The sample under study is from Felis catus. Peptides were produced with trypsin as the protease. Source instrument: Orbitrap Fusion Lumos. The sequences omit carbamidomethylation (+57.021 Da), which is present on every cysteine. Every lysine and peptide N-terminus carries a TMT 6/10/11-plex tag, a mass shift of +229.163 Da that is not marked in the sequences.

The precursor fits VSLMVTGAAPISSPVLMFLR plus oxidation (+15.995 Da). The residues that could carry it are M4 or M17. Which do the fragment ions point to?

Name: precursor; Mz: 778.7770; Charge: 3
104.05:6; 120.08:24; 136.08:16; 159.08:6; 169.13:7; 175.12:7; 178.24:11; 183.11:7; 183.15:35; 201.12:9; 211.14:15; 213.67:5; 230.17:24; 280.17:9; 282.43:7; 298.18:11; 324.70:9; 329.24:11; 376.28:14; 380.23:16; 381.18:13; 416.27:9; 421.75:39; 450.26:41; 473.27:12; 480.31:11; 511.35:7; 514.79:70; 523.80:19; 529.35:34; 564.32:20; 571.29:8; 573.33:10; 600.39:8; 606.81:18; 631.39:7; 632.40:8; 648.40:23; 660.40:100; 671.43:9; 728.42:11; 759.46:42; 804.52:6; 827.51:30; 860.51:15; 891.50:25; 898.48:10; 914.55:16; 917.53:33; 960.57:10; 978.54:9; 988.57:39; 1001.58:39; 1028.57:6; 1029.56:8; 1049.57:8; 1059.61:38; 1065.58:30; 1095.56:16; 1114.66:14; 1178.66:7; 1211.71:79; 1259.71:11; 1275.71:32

The modification is assigned to M17: VSLMVTGAAPISSPVLM[+15.9949]FLR. Looking at b4 at 660.40, b5 at 759.46 and b8 at 988.57, the match is with M17, not with M4.

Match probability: 0.99
Marked peaks:
mz,ion
104.05,M immonium
120.08,F immonium
175.12,y1
230.17,cleaved tag
280.17,PIS-H2O internal
298.18,PIS internal
329.24,b1
416.27,b2
511.35,b3-H2O
529.35,b3
631.39,y5-CH4SO
632.40,a4
660.40,b4
759.46,b5
827.51,y7-CH4SO
860.51,b6
914.55,y8-CH4SO
917.53,b7
960.57,a8
978.54,y8
988.57,b8
1001.58,y9-CH4SO
1059.61,b9
1065.58,y9
1114.66,y10-CH4SO
1178.66,y10
1211.71,y11-CH4SO
1275.71,y11